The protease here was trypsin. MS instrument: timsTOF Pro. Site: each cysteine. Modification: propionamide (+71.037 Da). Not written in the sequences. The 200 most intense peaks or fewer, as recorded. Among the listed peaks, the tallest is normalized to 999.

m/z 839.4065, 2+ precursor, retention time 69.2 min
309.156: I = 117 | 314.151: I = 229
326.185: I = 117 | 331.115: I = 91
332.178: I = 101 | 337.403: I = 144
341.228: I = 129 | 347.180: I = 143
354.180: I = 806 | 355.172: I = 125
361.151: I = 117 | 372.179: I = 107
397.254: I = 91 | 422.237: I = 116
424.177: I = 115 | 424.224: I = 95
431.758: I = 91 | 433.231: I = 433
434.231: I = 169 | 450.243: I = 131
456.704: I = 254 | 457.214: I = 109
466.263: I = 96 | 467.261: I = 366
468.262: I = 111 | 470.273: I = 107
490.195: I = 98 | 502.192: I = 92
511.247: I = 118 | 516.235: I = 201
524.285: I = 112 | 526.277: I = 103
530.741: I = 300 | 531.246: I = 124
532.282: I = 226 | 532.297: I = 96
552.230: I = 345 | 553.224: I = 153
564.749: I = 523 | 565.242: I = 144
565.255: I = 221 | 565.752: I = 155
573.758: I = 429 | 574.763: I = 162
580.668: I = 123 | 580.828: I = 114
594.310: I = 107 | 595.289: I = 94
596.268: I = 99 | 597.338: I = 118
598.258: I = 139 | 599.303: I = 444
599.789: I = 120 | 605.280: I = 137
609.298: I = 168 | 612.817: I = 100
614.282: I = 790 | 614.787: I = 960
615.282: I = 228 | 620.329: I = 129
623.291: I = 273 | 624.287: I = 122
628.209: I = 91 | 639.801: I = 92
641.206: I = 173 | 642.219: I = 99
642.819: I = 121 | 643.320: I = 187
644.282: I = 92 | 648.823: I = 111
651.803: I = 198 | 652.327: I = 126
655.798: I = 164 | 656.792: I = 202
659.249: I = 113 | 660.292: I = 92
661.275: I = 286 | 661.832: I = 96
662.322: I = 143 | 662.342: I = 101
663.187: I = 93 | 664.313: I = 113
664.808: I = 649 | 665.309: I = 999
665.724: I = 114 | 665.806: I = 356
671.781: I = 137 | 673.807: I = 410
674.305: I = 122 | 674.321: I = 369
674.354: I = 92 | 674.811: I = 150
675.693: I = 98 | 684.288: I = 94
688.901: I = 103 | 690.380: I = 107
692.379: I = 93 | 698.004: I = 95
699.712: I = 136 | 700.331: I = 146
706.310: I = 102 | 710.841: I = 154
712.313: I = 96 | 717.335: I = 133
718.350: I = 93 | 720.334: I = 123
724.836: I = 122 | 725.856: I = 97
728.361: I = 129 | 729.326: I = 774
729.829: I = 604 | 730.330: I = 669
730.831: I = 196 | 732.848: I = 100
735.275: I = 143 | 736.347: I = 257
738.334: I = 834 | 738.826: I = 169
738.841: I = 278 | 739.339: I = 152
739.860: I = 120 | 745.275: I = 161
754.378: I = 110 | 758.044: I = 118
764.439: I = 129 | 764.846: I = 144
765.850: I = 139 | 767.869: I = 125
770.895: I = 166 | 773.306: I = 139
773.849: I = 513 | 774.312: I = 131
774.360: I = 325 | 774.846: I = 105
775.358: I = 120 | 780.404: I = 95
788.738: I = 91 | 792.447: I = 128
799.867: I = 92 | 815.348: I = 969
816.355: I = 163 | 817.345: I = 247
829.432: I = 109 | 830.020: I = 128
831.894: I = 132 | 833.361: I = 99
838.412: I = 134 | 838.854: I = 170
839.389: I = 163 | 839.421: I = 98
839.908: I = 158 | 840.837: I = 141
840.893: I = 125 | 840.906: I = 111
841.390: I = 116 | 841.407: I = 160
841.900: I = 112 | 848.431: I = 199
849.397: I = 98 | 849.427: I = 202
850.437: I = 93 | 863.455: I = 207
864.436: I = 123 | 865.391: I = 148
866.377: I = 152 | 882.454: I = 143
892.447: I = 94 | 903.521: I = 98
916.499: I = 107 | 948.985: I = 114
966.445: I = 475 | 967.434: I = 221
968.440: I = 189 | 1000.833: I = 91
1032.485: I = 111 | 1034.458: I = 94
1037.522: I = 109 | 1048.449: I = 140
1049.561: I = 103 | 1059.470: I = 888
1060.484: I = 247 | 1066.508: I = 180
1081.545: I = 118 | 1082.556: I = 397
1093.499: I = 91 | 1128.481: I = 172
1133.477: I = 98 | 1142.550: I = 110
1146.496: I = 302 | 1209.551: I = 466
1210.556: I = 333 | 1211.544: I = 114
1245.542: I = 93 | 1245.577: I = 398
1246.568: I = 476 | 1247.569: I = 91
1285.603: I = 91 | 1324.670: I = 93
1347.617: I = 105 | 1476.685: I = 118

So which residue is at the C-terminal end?
L/I, leucine or isoleucine.

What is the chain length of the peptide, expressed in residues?
15 residues in total.

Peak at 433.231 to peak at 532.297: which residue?
Gap of 99.066 observed, consistent with residue mass 99.068 for valine (V).

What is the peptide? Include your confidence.
RPSANCDPFSVTEAL
Est. probability: 99%

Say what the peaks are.
332.178: y3 | 433.231: y4 | 434.231: y4+i | 456.704: b8^2 | 526.277: b5 | 532.282: internal-PFSVT | 532.297: y5 | 564.749: b10-H2O^2 | 565.242: b10-NH3^2 | 565.255: b10-H2O^2+i | 565.752: b10-H2O^2+2i | 573.758: b10^2 | 614.282: b11-H2O^2 | 614.787: b11-NH3^2 | 615.282: b11-NH3^2+i | 623.291: b11^2 | 659.249: internal-PSANCD | 664.808: b12-H2O^2 | 665.309: b12-NH3^2 | 665.806: b12-NH3^2+i | 673.807: b12^2 | 674.305: b12^2+i | 674.811: b12^2+2i | 700.331: b6 | 729.326: b13-H2O^2 | 729.829: b13-H2O^2+i | 730.330: b13-H2O^2+2i | 730.831: b13-H2O^2+3i | 738.334: b13^2 | 738.841: b13^2+i | 739.339: b13^2+2i | 764.846: b14-H2O^2 | 773.849: b14^2 | 815.348: b7 | 816.355: b7+i | 863.455: y8 | 1059.470: b9 | 1128.481: b10-H2O | 1146.496: b10 | 1245.577: b11

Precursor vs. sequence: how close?
m/z calculated: 839.3987. Resulting error: +9.3 ppm.

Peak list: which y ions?
y3, y4, y5 and y8.

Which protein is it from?
Glutamine synthetase (GLUL, P15104), residues 341 to 355.

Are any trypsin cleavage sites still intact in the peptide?
None were missed.